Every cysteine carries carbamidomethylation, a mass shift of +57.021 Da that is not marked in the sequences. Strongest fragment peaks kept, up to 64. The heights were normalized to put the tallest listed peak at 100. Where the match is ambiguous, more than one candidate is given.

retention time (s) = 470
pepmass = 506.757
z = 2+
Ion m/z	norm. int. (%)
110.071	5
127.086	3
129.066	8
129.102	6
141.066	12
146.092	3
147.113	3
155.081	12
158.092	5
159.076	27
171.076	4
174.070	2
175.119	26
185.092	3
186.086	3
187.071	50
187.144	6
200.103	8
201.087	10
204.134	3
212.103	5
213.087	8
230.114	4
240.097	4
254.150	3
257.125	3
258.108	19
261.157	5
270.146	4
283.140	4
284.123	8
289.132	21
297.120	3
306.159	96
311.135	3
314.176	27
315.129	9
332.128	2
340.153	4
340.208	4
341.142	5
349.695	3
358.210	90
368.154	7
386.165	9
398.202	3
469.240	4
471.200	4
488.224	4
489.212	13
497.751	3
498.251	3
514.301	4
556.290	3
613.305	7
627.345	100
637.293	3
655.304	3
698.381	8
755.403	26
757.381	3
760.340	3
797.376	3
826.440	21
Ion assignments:
147.113  y1 +K
204.134  y2 +G
261.157  y3 +G
358.210  y4 +P
514.301  y6 +GV
627.345  y7 +P[Oxidation]
314.176  y7++
698.381  y8 +A
349.695  y8++
755.403  y9 +G
826.440  y10 +A
187.071  b2 +GE
258.108  b3 +A
315.129  b4 +G
386.165  b5 +A
655.304  b8 +P[Oxidation]GV
129.102  y1-H2O
469.240  y11-H2O++
240.097  b3-H2O
297.120  b4-H2O
368.154  b5-H2O
637.293  b8-H2O
159.076  a2
230.114  a3
497.751  parent-H2O++
127.086  int PG-CO
129.066  int AG
155.081  int PG
171.076  int P[Oxidation]G
185.092  int AP[Oxidation]
200.103  int AGA
201.087  int EA
212.103  int PGG
254.150  int GVP
270.146  int P[Oxidation]GV
498.251  parent-H2O++ iso1
Best match: GEAGAP[Oxidation]GVPGGK
Match confidence: 90%
Modifications: oxidation on P6
Matched intensity: 65%
Bonds covered: 9 of 11
Protein: Collagen alpha-1(III) chain (Col3a1, P13941)
Location: 662-673
Taxon: Rattus norvegicus
Residues whose order the peaks leave open: G1-E2, G7-V8

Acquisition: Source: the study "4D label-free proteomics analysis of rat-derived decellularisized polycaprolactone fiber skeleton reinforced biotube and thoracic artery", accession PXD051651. The material is from Rattus norvegicus. Experimental condition: material: decellularized polycaprolactone fiber reinforced biotube. Digestion: trypsin. Instrument = Orbitrap Fusion; fragmentation = HCD.